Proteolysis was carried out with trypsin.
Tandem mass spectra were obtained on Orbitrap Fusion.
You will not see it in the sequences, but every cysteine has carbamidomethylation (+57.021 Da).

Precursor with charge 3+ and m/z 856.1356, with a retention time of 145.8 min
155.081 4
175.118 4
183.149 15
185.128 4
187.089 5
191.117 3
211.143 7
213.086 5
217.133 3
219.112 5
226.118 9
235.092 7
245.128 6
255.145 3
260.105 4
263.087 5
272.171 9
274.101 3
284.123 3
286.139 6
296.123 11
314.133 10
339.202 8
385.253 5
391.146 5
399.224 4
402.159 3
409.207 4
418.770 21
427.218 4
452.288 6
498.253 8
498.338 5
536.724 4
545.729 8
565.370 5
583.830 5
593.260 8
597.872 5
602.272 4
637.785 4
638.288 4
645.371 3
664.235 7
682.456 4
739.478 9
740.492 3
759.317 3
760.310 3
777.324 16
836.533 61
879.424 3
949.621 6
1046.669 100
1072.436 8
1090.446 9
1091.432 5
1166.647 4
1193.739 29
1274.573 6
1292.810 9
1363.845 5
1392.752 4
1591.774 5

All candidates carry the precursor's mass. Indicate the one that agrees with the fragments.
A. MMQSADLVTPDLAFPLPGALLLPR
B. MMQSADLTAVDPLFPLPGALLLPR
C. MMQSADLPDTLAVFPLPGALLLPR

Candidate C, MMQSADLPDTLAVFPLPGALLLPR. Matched fragment ions of the b and y series: 15 for A, 15 for B and 19 for C.

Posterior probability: 90%
Peak assignments:
155.081,PG internal
175.118,y1
183.149,LP-CO internal
185.128,LA internal
211.143,LP internal
213.086,PD internal
217.133,FP-CO internal
226.118,PGA internal
235.092,a2
245.128,FP internal
255.145,y2-NH3
260.105,MQ internal
263.087,b2
272.171,y2
274.101,SAD internal
296.123,PDT-H2O internal
314.133,PDT internal
339.202,LPGA internal
385.253,y3
391.146,b3
402.159,QSAD internal
418.770,y8++
427.218,LPDT internal
452.288,PGALL internal
498.253,PDTLA internal
498.338,y4
565.370,PGALLL internal
664.235,b6
682.456,y6
739.478,y7
759.317,b7-H2O
777.324,b7
836.533,y8
949.621,y9
1046.669,y10
1072.436,b10-H2O
1090.446,b10
1193.739,y11
1274.573,b12
1292.810,y12
1363.845,y13